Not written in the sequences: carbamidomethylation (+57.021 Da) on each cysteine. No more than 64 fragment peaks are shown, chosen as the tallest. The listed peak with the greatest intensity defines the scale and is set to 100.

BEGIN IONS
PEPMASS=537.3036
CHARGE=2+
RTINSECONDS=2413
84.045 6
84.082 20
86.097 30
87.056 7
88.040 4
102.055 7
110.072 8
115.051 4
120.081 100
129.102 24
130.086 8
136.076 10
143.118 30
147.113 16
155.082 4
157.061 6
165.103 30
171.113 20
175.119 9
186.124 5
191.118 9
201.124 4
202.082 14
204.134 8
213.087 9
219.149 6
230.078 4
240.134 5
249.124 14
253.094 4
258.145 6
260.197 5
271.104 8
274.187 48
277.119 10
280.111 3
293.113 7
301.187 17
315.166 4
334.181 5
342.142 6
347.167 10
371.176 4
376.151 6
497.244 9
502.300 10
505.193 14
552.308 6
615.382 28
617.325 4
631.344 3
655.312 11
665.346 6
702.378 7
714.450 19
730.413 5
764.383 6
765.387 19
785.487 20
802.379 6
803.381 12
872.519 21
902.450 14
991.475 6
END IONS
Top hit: NSSAVIIDVR
Reliability: firm, 99%
Also possible: none close
PTMs: none
Chemical formula: C45H80N14O16
Calculated mass: 1072.5877 Da
Precursor error: +4.6 ppm
Intensity explained: 30%
Bond coverage: 7 of 9
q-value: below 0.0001
Order taken from the database: N1-S2, I7-D8
Peak annotations: 86.10 immonium L/I; 87.06 a1; 88.04 immonium D; 175.12 y1; 202.08 b2; 240.13 SAV-H2O internal; 258.15 SAV internal; 271.10 b3-H2O; 274.19 y2; 342.14 b4-H2O; 502.30 y4; 615.38 y5; 714.45 y6; 785.49 y7; 872.52 y8

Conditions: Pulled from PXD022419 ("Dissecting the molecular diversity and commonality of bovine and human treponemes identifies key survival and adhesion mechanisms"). Conditions of this sample: organism: Treponema phagedenis; material: cell pellet. Digest: trypsin. The peptides were measured on Q Exactive.